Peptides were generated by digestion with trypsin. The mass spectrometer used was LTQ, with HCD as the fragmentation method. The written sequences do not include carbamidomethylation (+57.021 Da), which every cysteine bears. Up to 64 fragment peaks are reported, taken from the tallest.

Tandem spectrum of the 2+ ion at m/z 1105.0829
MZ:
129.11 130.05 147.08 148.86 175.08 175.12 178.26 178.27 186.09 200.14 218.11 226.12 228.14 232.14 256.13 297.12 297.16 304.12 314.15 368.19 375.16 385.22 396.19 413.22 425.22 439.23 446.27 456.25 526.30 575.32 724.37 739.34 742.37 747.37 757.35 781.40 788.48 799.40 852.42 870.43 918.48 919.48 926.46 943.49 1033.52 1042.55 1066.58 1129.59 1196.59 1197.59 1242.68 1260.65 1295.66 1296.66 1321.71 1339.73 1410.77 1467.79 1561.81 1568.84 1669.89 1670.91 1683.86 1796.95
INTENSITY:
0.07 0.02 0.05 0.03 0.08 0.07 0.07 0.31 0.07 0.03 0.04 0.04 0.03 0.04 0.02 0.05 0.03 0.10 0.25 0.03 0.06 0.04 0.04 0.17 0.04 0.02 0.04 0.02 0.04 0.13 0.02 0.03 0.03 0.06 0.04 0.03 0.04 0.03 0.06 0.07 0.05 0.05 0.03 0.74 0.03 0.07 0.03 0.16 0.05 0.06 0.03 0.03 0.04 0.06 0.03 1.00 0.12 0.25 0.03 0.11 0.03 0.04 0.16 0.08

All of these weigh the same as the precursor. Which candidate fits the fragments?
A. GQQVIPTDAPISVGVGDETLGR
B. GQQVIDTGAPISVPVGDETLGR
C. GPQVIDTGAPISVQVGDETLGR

B, i.e. GQQVIDTGAPISVPVGDETLGR.

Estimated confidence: secure, 99%
Ions assigned: 175.12 (y1) | 186.09 (b2) | 200.14 (QV-28 internal) | 226.12 (GAP internal) | 228.14 (QV internal) | 232.14 (y2) | 297.12 (b3-17) | 314.15 (b3) | 385.22 (a4) | 396.19 (b4-17) | 413.22 (b4) | 446.27 (y4) | 456.25 (QVID internal) | 526.30 (b5) | 575.32 (y5) | 724.37 (b7-18) | 742.37 (b7) | 747.37 (y7) | 799.40 (b8) | 852.42 (b9-18) | 870.43 (b9) | 926.46 (y9-17) | 943.49 (y9) | 1042.55 (y10) | 1129.59 (y11) | 1242.68 (y12) | 1321.71 (y13-18) | 1339.73 (y13) | 1410.77 (y14) | 1467.79 (y15) | 1568.84 (y16) | 1683.86 (y17) | 1796.95 (y18)